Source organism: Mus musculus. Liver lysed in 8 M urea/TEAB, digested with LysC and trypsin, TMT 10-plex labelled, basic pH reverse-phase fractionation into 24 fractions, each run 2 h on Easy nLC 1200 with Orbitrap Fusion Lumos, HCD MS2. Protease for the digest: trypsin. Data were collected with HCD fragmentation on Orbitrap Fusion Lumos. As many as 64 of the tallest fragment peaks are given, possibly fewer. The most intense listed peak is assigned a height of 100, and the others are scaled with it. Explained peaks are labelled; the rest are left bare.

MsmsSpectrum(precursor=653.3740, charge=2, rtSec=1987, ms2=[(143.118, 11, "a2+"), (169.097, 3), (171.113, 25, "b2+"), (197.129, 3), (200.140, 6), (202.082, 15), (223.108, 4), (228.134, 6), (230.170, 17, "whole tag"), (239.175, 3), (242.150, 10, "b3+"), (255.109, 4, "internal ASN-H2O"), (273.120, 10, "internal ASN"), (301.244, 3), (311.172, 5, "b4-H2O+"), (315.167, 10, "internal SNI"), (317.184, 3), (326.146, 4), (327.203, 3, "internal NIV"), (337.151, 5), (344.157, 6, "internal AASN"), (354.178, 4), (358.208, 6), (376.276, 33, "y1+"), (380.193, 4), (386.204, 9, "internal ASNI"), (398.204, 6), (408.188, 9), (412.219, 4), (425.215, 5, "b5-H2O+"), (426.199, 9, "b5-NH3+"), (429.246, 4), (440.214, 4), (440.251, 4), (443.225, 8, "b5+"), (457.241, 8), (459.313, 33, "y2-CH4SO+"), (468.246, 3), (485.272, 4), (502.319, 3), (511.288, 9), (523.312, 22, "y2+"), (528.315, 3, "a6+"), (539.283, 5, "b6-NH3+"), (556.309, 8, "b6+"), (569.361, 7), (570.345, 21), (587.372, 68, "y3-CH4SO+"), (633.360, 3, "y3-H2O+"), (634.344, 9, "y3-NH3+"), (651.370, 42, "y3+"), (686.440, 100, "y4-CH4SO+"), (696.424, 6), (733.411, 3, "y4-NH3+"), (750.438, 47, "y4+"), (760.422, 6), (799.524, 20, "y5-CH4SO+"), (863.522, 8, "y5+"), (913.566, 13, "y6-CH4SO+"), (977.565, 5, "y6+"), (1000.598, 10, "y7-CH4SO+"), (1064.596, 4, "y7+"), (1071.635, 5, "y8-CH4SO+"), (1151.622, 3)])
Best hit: VAASNIVQM(ox)K(tmt) (prob. 0.99)
Precursor mass error: +0.7 ppm
Backbone bonds with an ion: 8 of 9
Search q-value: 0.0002
Taxon: Mus musculus
Order taken from the database: V1-A2